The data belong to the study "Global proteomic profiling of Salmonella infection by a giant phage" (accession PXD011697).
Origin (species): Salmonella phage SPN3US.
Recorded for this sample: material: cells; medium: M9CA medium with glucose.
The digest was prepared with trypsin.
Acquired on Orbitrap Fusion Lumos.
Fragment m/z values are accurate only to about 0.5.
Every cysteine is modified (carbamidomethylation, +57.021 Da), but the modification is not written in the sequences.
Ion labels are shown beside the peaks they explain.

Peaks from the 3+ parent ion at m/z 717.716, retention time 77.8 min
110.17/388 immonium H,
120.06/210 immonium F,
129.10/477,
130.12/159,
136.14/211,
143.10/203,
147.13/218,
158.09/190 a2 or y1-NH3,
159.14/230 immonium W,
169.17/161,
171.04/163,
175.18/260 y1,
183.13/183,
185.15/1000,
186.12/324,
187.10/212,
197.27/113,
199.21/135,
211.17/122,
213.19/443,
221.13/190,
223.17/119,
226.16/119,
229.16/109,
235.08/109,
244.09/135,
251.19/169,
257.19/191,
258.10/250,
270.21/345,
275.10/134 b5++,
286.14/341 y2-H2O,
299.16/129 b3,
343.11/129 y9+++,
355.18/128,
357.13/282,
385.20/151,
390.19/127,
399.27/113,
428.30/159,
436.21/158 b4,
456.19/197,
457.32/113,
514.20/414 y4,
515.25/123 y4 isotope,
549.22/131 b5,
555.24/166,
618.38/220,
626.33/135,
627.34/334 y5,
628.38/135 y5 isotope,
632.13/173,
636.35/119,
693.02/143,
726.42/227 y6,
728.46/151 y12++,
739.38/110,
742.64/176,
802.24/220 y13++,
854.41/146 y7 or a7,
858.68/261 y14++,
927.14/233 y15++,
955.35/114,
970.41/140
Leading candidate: NALHLFWQDGDKVLPLER
Confidence: 0.95
Share of listed intensity explained: 34%
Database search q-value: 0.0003
Precursor neutral mass: 2150.126 Da
Order taken from the database: N1-L3, W7-D9, G10-K12, P15-E17